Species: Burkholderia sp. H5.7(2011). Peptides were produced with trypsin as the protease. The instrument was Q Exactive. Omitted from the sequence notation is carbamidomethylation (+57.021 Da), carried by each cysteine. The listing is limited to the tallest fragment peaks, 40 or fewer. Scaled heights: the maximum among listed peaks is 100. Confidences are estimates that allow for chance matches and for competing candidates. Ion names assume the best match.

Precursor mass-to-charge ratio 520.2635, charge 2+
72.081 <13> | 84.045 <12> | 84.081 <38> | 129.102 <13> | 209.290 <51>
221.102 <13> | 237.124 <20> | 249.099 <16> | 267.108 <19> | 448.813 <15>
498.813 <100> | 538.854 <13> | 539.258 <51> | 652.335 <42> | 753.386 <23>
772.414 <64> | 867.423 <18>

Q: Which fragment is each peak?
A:
y4+ 539.26
y5+ +I 652.34
y6+ +T 753.39
y7+ +N 867.42

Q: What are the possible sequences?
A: ATNTINYSR
Chance of being right: 0.99
Alternatives: none found

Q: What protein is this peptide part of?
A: Aldehyde dehydrogenase (VL15_16055, A0A0J5WPI0, Burkholderia cepacia), residues 484 to 492; number of other genes with the same peptide: 15.

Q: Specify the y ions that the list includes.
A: y4, y5, y6 and y7.

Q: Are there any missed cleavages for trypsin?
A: Zero missed sites.

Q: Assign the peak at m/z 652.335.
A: Assignment for m/z 652.335: y5+, i.e. the last 5 residues (INYSR), charge 1+.